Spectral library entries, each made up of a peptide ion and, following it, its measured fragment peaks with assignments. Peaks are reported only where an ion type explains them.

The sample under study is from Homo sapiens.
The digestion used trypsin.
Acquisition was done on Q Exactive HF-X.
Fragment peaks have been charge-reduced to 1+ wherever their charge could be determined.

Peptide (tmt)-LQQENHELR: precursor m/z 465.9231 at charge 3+
```
101.071, 0.29 immonium Q
102.055, 0.15 immonium E
110.071, 0.95 immonium H
112.087, 0.11 immonium R-NH3
158.092, 0.21 y1-NH3
175.119, 1.00 y1
230.170, 0.61 tag ion
288.203, 0.44 y2
315.259, 0.14 a1
343.254, 0.39 b1
417.245, 0.25 y3
471.312, 0.43 b2
554.304, 0.45 y4
599.372, 0.18 b3
651.320, 0.06 y5-NH3
668.347, 0.14 y5
700.416, 0.06 a4
728.414, 0.14 b4
842.456, 0.08 b5
```
Reliability: 99%

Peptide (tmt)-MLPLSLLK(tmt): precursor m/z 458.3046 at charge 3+
```
173.128, 0.14 LS-CO internal
201.123, 0.04 LS internal
230.170, 0.32 tag ion
245.184, 0.01 y2 2+
280.165, 0.06 PLS-H2O internal
298.176, 0.02 PLS internal
333.215, 0.06 a1
361.210, 0.36 b1
376.276, 0.69 y1
446.300, 0.05 a2
474.295, 1.00 b2
489.360, 0.59 y2
571.348, 0.05 b3
602.444, 0.09 y3
656.437, 0.04 a4
684.432, 0.14 b4
689.477, 0.12 y4
743.467, 0.04 a5
753.453, 0.19 b5-H2O
771.464, 0.16 b5
802.560, 0.01 y5
```
Reliability: 99%